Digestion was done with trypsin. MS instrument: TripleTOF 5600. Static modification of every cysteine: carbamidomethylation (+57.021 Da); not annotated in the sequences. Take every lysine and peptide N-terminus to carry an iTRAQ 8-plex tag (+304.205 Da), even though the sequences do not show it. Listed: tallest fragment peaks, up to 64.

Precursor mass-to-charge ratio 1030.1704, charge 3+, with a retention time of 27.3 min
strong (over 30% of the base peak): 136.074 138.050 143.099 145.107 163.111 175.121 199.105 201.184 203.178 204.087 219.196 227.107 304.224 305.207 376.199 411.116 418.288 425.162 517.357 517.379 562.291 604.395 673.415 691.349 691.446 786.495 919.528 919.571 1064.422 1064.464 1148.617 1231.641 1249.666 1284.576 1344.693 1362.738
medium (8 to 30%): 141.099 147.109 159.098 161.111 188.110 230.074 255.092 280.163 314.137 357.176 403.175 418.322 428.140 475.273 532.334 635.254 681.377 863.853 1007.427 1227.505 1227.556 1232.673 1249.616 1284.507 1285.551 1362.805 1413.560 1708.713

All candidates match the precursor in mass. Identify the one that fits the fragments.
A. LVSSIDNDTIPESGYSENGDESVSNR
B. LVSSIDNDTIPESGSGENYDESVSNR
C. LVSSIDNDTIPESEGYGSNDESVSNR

LVSSIDNDTIPESEGYGSNDESVSNR, listed as C. Ion types: b and y; matched: 12 for A, 12 for B and 15 for C.

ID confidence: almost certain
Peak annotations: imm. Y at 136.074; y1 at 175.121; y3 at 376.199; b2 at 517.357; y5 at 562.291; b3 at 604.395; b4-H2O at 673.415; y6 at 691.349; b5-H2O at 786.495; y16++ at 863.853; b6 at 919.528; y9 at 1007.427; y10 at 1064.464; b8 at 1148.617; y11 at 1227.505; b9-H2O at 1231.641; b9 at 1249.666; b10 at 1362.738; y13 at 1413.560; y16-H2O at 1708.713